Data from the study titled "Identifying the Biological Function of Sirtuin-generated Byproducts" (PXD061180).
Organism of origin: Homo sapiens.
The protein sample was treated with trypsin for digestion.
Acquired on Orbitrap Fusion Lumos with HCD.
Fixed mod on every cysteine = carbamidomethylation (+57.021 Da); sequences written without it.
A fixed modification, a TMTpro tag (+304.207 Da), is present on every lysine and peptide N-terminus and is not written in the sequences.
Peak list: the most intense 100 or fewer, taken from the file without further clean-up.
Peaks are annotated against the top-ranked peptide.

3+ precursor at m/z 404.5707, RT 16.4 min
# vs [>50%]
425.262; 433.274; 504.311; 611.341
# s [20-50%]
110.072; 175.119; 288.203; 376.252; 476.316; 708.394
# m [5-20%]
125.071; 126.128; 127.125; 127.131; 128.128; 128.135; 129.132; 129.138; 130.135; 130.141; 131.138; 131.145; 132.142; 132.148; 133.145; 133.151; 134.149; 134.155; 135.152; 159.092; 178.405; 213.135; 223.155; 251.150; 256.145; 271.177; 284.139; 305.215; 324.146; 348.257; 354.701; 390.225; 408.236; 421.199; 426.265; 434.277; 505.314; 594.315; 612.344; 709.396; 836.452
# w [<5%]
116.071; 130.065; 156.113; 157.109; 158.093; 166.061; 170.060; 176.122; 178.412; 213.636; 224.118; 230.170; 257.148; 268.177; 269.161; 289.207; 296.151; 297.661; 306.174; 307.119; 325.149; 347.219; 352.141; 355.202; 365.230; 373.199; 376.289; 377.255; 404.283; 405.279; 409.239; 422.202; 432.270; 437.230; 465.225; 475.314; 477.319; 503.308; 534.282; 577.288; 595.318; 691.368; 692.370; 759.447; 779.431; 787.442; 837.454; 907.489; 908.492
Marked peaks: 110.072 H immonium, 126.128 tag reporter, 127.125 tag reporter, 127.131 tag reporter, 128.128 tag reporter, 128.135 tag reporter, 129.132 tag reporter, 129.138 tag reporter, 130.135 tag reporter, 130.141 tag reporter, 131.138 tag reporter, 131.145 tag reporter, 132.142 tag reporter, 132.148 tag reporter, 133.145 tag reporter, 133.151 tag reporter, 134.149 tag reporter, 134.155 tag reporter, 135.152 tag reporter, 157.109 y1-H2O, 158.093 y1-NH3, 159.092 W immonium, 175.119 y1, 176.122 y1 isotope, 213.135 y3++, 213.636 y3++ isotope, 223.155 int HL-CO, 251.150 int HL, 256.145 int PW-CO, 257.148 int PW-CO isotope, 271.177 y2-NH3, 284.139 int PW, 288.203 y2, 289.207 y2 isotope, 296.151 int WH-CO, 297.661 y4-NH3++, 305.215 intact tag, 306.174 y4++, 324.146 int WH, 325.149 int WH isotope, 348.257 a1, 354.701 y5++, 355.202 y5++ isotope, 376.252 b1, 377.255 b1 isotope, 408.236 y3-NH3, 409.239 y3-NH3 isotope, 421.199 int PWH, 422.202 int PWH isotope, 425.262 y3, 426.265 y3 isotope, 433.274 b2, 434.277 b2 isotope, 437.230 int WHL, 476.316 a3, 477.319 a3 isotope, 504.311 b3, 505.314 b3 isotope, 534.282 int PWHL, 594.315 y4-NH3, 595.318 y4-NH3 isotope, 611.341 y4, 612.344 y4 isotope, 691.368 y5-NH3, 692.370 y5-NH3 isotope, 708.394 y5, 709.396 y5 isotope, 759.447 a5, 779.431 y6, 787.442 b5, 836.452 y7, 837.454 y7 isotope
Best match: AGAPWHLR
Est. probability: 99%
Precursor mass error: +0.6 ppm | Species: Homo sapiens